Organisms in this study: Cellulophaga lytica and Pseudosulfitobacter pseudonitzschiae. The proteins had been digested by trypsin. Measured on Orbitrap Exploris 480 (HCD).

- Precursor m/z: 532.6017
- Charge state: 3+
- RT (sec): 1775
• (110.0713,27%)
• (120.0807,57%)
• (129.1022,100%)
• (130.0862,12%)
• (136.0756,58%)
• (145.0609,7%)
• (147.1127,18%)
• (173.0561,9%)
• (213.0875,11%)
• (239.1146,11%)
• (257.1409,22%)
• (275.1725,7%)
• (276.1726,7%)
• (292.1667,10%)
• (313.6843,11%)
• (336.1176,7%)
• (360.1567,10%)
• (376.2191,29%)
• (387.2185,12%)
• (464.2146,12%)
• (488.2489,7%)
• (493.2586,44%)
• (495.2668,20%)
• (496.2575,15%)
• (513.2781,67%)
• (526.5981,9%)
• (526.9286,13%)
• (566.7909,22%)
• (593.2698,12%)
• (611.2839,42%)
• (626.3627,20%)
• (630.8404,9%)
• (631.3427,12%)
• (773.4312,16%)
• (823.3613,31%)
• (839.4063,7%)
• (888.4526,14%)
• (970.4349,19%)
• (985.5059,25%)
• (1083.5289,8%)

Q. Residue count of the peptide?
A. 13 residues long.

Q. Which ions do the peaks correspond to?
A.
m/z 147.1127: y(1)
m/z 275.1725: y(2)
m/z 376.2191: y(3)
m/z 513.2781: y(4)
m/z 257.1409: y(4)^2
m/z 626.3627: y(5)
m/z 313.6843: y(5)^2
m/z 773.4312: y(6)
m/z 387.2185: y(6)^2
m/z 888.4526: y(7)
m/z 985.5059: y(8)
m/z 493.2586: y(8)^2
m/z 566.7909: y(9)^2
m/z 630.8404: y(10)^2
m/z 173.0561: b(2)
m/z 336.1176: b(3)
m/z 464.2146: b(4)
m/z 611.2839: b(5)
m/z 823.3613: b(7)
m/z 970.4349: b(8)
m/z 129.1022: y(1)-H2O
m/z 130.0862: y(1)-NH3
m/z 495.2668: y(4)-H2O
m/z 593.2698: b(5)-H2O
m/z 145.0609: a(2)
m/z 526.5981: prec-H2O^3
m/z 526.9286: prec-NH3^3
m/z 213.0875: internal PD
m/z 239.1146: internal HT
m/z 276.1726: internal KF
m/z 292.1667: internal YK
m/z 360.1567: internal FPD
m/z 488.2489: internal KFPD
m/z 496.2575: internal GYKF
m/z 110.0713: immonium H
m/z 120.0807: immonium F
m/z 136.0756: immonium Y
m/z 631.3427: y(10)^2+i

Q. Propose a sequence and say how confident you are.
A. {"DGYKFPDFIHTQK": 0.99}

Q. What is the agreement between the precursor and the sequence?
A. With a calculated m/z of 532.5999, the error comes to +3.3 ppm.

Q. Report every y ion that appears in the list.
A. y1, y2, y3, y4, y5, y6, y7, y8, y9 and y10.

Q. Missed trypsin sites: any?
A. 1 (after K4).

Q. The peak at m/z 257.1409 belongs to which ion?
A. At m/z 257.1409 the ion is y(4)^2, which denotes the last 4 residues (HTQK), charge 2+.